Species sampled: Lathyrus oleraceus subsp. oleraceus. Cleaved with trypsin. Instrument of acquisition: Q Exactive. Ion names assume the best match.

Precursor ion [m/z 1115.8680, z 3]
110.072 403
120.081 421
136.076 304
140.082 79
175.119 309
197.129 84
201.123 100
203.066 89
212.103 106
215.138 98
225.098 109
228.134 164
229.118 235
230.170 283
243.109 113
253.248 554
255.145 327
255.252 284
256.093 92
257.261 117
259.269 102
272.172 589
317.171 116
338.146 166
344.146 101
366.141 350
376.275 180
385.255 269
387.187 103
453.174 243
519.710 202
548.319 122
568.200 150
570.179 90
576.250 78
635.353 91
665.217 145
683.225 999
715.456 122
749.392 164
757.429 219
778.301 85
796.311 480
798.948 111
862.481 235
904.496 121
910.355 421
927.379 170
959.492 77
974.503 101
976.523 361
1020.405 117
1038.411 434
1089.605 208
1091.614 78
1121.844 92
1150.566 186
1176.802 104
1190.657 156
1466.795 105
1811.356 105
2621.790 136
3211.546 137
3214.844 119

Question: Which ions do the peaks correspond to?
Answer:
imm. H 110.07
imm. F 120.08
imm. Y 136.08
y1 175.12
TL-H2O internal 197.13
DL-CO internal 201.12
SD internal 203.07
TL internal 215.14
HS internal 225.10
LN internal 228.13
DL internal 229.12
NQ internal 243.11
y2-NH3 255.15
y2 272.17
a3 338.15
DDL internal 344.15
b3 366.14
y3 385.26
LDSA internal 387.19
b4 453.17
b9(2+) 519.71
y4 548.32
b5 568.20
b10(2+) 576.25
y5 635.35
b6-H2O 665.22
b6 683.23
y6 749.39
b7-H2O 778.30
b7 796.31
y7 862.48
b8 910.36
y8-NH3 959.49
y8 976.52
b9-H2O 1020.41
b9 1038.41
y9 1089.61
y10 1190.66

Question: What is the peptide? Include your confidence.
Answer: (ac)-ADHSDDLNQLLDSALDDFQTLNLNSYLPR, 0.99

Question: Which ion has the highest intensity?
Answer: The ion b6 accounts for m/z 683.225: the first 6 residues (ADHSDD), charge 1+.

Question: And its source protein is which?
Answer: Uncharacterized protein (KIW84_042216, A0A9D5ASS7, Pisum sativum), residues 2 to 30.

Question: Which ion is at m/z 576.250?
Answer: The ion b10(2+) gives the peak at m/z 576.250; it corresponds to the first 10 residues (ADHSDDLNQL), charge 2+.